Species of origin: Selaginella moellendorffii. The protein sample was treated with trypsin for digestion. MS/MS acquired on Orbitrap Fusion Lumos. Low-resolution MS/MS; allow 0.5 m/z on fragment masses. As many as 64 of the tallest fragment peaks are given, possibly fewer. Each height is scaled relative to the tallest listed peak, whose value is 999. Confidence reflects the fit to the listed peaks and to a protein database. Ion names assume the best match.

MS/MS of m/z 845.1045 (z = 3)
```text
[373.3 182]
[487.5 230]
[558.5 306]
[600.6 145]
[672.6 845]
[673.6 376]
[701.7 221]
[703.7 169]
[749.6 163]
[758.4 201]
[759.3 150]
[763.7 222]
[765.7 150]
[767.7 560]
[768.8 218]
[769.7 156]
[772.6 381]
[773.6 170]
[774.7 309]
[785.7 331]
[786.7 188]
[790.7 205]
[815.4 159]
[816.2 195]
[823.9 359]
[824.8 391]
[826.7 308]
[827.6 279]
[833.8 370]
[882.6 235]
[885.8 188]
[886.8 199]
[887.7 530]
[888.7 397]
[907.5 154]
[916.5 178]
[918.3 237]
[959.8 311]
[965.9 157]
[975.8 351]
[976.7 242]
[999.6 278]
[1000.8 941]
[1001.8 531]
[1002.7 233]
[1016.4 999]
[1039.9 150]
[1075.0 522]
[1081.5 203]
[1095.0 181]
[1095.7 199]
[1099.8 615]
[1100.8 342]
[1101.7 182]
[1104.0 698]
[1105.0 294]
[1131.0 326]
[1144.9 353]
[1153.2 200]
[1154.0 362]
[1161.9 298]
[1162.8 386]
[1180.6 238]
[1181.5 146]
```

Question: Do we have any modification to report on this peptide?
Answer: Affirmative: oxidation on M5 and oxidation to kynurenine on W16.

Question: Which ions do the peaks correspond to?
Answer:
- 558.5: y5
- 672.6: y6
- 785.7: y7
- 975.8: y8
- 1161.9: y10
- 965.9: y18^2
- 1104.0: y20^2
- 1153.2: y21^2
- 774.7: b7
- 887.7: b8
- 1000.8: b9
- 1099.8: b10
- 1081.5: b20^2
- 1131.0: b21^2
- 1180.6: b22^2
- 767.7: y14^2 or y7-H2O
- 673.6: y6 isotope
- 786.7: y7 isotope
- 976.7: y8 isotope
- 1001.8: b9 isotope
- 1100.8: b10 isotope

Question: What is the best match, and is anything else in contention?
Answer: DIVEM(ox)VALIVSDAGEW(kyn)LNGQVVR
Reliability: highly likely
Also possible: n/a

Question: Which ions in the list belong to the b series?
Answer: b7, b8, b9, b10, b20, b21 and b22.

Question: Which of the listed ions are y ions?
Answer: y5, y6, y7, y8, y10, y18, y20 and y21.

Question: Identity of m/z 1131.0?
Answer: Ion: b21^2. m/z: 1131.0. Corresponds to the first 21 residues (DIVEMVALIVSDAGEWLNGQV), charge 2+.

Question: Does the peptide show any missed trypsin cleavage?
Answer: It has none.